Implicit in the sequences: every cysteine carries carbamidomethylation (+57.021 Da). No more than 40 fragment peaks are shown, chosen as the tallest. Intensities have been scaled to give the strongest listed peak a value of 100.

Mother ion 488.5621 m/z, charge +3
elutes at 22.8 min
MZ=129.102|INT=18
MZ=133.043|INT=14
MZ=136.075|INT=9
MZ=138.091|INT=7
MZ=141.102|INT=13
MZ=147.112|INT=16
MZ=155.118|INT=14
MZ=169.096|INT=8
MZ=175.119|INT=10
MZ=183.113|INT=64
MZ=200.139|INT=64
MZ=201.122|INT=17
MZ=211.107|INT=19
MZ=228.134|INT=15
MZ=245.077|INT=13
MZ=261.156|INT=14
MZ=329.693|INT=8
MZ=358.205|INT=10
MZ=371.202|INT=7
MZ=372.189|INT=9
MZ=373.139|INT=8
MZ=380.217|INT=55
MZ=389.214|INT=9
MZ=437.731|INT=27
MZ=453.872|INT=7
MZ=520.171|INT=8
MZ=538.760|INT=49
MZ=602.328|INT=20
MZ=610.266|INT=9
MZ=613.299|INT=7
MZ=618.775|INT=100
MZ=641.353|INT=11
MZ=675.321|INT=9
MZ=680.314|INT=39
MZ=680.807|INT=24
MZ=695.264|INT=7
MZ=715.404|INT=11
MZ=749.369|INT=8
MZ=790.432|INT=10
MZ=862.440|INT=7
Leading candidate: NLCSDDTPMVRR
ID confidence: almost certain, 99%
Other contenders: none found
Modified residues: only the fixed ones | Chemical formula: C57H98N20O21S2 | Calculated monoisotopic mass: 1462.6657 Da | Precursor mass error: -0.8 ppm | Intensity explained: 50% | Cleavages seen: 7 of 11 | Neutral mass: 1462.664 Da | Order not shown by the fragments: S4-D5, P8-R11
Peak identities:
imm(C(cam)) 133.043
y1 175.119
a2 200.139
b2-NH3 211.107
b2 228.134
y5²⁺ 329.693
y6²⁺ 380.217
y7²⁺ 437.731
y9²⁺ 538.760
y10-NH3²⁺ 610.266
y10²⁺ 618.775
y5-NH3 641.353
y11²⁺ 675.321

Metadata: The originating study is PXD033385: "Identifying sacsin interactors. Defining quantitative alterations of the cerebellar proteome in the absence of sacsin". Organisms in this study: Homo sapiens and Mus musculus. Experimental condition: strain: C57BL/6; material: cerebellum; genotype: wild type; extract: whole tissue lysate (8 M urea); method: Orbitrap Exploris 480. The proteins underwent trypsin digestion. Fragmentation | HCD.